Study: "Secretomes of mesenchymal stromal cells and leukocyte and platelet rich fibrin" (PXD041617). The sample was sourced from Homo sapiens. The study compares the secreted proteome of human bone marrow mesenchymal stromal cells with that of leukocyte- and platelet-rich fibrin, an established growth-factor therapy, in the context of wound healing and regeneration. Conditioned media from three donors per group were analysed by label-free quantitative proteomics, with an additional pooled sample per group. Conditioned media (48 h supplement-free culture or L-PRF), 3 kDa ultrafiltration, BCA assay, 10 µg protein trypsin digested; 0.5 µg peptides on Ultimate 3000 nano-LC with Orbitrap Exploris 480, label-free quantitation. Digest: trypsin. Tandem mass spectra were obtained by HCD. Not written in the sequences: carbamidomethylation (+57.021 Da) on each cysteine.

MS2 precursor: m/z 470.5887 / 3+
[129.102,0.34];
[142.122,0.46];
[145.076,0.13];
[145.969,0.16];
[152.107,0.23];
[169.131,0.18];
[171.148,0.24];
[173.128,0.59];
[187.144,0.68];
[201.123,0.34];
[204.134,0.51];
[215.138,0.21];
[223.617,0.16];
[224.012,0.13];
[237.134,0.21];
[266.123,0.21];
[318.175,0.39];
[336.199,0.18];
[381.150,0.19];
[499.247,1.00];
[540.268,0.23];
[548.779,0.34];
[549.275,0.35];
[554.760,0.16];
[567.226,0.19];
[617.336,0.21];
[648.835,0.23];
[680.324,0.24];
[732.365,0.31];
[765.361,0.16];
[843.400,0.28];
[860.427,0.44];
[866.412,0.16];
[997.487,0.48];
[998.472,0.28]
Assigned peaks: 204.134 -> y2+ +GK; 318.175 -> y3+ +N; 617.336 -> y5+ +WL; 732.365 -> y6+ +D; 860.427 -> y7+ +Q; 997.487 -> y8+ +H; 499.247 -> y8++; 548.779 -> y9++ +V; 648.835 -> y11++ +TV; 215.138 -> b2+ +LT; 129.102 -> y1-H2O+; 843.400 -> y7-NH3+; 540.268 -> y9-NH3++; 187.144 -> a2+; 173.128 -> internal-TV-CO; 201.123 -> internal-TV; 237.134 -> internal-VH; 266.123 -> internal-HQ; 336.199 -> internal-VVH; 381.150 -> internal-HQD; 567.226 -> internal-HQDW; 549.275 -> y9++ isotope
Candidates:
  LTVVHQDWLNGK, 99%
Modifications: none; Theoretical neutral mass: 1408.7463 Da; Error: -1.4 ppm; Intensity explained: 75%; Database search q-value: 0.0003; Protein's organism: Homo sapiens; Cleavage: one end was not made by the enzyme; Order taken from the database: W8-L9, G11-K12